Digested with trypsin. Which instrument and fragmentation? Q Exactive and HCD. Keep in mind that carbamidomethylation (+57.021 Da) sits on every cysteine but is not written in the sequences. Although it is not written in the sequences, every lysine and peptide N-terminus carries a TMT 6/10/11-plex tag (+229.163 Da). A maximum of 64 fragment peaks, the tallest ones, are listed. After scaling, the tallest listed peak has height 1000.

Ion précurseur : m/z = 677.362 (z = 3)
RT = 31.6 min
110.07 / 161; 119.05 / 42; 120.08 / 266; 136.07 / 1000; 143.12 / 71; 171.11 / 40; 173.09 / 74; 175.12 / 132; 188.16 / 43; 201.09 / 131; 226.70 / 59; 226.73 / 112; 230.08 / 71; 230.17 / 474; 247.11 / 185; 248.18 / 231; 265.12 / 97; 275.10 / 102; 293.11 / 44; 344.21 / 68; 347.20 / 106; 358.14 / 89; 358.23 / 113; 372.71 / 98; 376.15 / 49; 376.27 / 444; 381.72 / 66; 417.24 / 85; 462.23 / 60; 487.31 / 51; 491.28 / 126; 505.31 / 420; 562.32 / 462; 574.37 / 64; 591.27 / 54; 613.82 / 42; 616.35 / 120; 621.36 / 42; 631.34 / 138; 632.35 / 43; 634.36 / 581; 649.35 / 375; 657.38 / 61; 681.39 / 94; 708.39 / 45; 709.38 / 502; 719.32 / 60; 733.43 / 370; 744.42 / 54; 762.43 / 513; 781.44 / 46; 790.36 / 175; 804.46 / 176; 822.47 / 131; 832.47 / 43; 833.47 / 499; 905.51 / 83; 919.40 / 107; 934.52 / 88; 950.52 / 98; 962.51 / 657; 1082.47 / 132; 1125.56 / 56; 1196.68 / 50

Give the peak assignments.
376.27 -> y1 | 505.31 -> y2 | 634.36 -> y3 | 733.43 -> y4 | 804.46 -> y5 | 905.51 -> y6 | 358.23 -> b1 | 562.32 -> b3 | 649.35 -> b4 | 762.43 -> b5 | 833.47 -> b6 | 962.51 -> b7 | 1125.56 -> b8 | 487.31 -> y2-H2O | 616.35 -> y3-H2O | 631.34 -> b4-H2O | 744.42 -> b5-H2O | 621.36 -> a4 | 934.52 -> a7 | 143.12 -> AV-CO internal | 171.11 -> AV internal | 173.09 -> TA internal | 201.09 -> AE internal | 247.11 -> YT-H2O internal | 265.12 -> YT internal | 275.10 -> EY-H2O internal | 293.11 -> EY internal | 120.08 -> Imm-F | 136.07 -> Imm-Y | 230.17 -> tag ion | 632.35 -> b4-H2O iso1

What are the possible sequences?
QFGSLAEYTAVEEK
Match confidence: near certain, 99%

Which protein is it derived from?
NADPH-dependent alkenal/one oxidoreductase, chloroplastic (AOR, Q9ZUC1), residues 178 to 191; the same sequence is also encoded elsewhere (other genes: 3).

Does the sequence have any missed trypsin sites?
No missed cleavages.

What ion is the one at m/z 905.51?
m/z 905.51 corresponds to y6, i.e. the last 6 residues (TAVEEK), charge 1+.